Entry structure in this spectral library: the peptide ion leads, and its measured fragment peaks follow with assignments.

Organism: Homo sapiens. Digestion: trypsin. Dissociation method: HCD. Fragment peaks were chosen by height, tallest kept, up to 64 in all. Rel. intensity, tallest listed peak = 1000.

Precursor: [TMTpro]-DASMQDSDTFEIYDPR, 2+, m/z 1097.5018
- picco 272.171 int. 1000 y2
- picco 175.119 int. 172 y1
- picco 255.145 int. 74 y2-NH3
- picco 420.243 int. 70 b1
- picco 952.436 int. 46 b6
- picco 578.311 int. 42 b3
- picco 1154.496 int. 37 b8
- picco 254.161 int. 29 y2-H2O
- picco 709.352 int. 29 b4
- picco 1040.500 int. 26 y8
- picco 1531.653 int. 25 b11
- picco 491.281 int. 23 b2
- picco 837.410 int. 22 b5
- picco 140.082 int. 21
- picco 1242.564 int. 19 y10
- picco 230.171 int. 16
- picco 1922.831 int. 15 b14
- picco 158.092 int. 15 y1-NH3
- picco 112.087 int. 13 imm. R-NH3
- picco 1255.538 int. 13 b9
- picco 663.345 int. 12 y5
- picco 305.216 int. 12 cleaved tag
- picco 115.087 int. 11
Estimated probability: 99%

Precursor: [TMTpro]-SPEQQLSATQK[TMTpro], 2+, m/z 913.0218
- picco 392.247 int. 1000 b1
- picco 451.322 int. 477 y1
- picco 874.459 int. 433 b5
- picco 1433.792 int. 408 y10
- picco 838.495 int. 382 y5
- picco 305.215 int. 366 cleaved tag
- picco 987.538 int. 331 b6
- picco 680.427 int. 313 y3
- picco 1663.892 int. 305
- picco 751.464 int. 297 y4
- picco 364.253 int. 289 a1
- picco 579.378 int. 278 y2
- picco 1670.912 int. 234
- picco 230.171 int. 233
- picco 227.749 int. 222
- picco 951.573 int. 217 y6
- picco 483.217 int. 179 int PEQQ
- picco 746.402 int. 172 b4
- picco 618.340 int. 150 b3
- picco 1668.913 int. 147
- picco 1145.597 int. 133
- picco 904.019 int. 128 precursor-H2O++
- picco 755.480 int. 126
- picco 966.459 int. 123
- picco 156.872 int. 116
- picco 566.038 int. 115
- picco 1165.034 int. 110
- picco 394.536 int. 110
- picco 387.646 int. 106
- picco 1482.475 int. 105
- picco 124.120 int. 105
- picco 155.241 int. 104
- picco 553.643 int. 103
- picco 291.297 int. 103
- picco 624.696 int. 101
- picco 182.897 int. 99
- picco 284.979 int. 98
- picco 188.485 int. 95
- picco 193.099 int. 93
Estimated probability: 99%